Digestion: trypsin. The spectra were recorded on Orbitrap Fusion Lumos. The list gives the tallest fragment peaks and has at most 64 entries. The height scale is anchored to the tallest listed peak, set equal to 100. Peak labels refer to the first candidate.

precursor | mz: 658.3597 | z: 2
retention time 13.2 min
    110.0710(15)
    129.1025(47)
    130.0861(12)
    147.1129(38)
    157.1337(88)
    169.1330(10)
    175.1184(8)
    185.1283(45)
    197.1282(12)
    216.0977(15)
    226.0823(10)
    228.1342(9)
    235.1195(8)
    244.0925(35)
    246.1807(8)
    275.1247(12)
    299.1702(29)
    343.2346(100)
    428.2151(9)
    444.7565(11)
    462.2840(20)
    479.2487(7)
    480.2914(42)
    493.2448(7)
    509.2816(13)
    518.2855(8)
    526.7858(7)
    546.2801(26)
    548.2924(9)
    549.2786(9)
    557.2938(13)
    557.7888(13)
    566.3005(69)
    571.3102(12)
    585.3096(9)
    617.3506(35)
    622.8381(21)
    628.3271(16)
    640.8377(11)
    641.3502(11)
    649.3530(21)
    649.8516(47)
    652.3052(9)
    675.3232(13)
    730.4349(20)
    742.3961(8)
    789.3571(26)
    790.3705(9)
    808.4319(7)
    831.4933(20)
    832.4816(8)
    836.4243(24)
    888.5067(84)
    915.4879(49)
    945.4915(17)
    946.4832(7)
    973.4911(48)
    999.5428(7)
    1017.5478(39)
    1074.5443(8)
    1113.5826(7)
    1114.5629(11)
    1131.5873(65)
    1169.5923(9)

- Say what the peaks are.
  147.11 → y1
246.18 → y2
343.23 → y3
480.29 → y4
617.35 → y5
730.43 → y6
831.49 → y7
888.51 → y8
444.76 → y8++
1017.55 → y9
509.28 → y9++
1131.59 → y10
566.30 → y10++
622.84 → y11++
185.13 → b2
299.17 → b3
428.22 → b4
836.42 → b8
973.49 → b9
1169.59 → b11
585.31 → b11++
129.10 → y1-H2O
130.09 → y1-NH3
462.28 → y4-H2O
999.54 → y9-H2O
1113.58 → y10-H2O
1114.56 → y10-NH3
557.29 → y10-H2O++
557.79 → y10-NH3++
157.13 → a2
808.43 → a8
945.49 → a9
649.35 → prec-H2O++
649.85 → prec-NH3++
169.13 → internal PV-CO
197.13 → internal PV
216.10 → internal NE-CO
226.08 → internal NE-H2O
228.13 → internal LN
235.12 → internal HP
244.09 → internal NE
275.12 → internal HH
110.07 → Imm-H

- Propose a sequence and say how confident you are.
  ALNEGTLHHPVK (firm, 99%)

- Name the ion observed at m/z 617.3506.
  Assignment for m/z 617.3506: y5, i.e. the last 5 residues (HHPVK), charge 1+.

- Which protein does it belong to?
  Small ribosomal subunit protein uS5 (rpsE, Q9KP01), residues 76 to 87.

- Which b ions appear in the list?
  b2, b3, b4, b8, b9 and b11.

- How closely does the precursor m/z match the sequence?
  A theoretical m/z of 658.3595 puts the error at +0.3 ppm.